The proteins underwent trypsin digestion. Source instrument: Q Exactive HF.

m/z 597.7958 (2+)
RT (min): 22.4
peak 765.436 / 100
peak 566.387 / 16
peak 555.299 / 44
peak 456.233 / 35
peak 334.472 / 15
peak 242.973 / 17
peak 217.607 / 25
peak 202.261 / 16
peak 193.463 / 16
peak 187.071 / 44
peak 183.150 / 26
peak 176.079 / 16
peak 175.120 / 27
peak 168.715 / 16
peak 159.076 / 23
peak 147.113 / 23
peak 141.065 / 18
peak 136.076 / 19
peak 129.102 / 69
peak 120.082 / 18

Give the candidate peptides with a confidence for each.
1. GENEPIVSHGR [99%]

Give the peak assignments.
| m/z | ion |
|---|---|
| 159.076 | a2 |
| 175.120 | y1 |
| 187.071 | b2 |
| 456.233 | y4 |
| 555.299 | y5 |
| 765.436 | y7 |

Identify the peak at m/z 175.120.
m/z 175.120, ion y1, the last residue (R), charge 1+.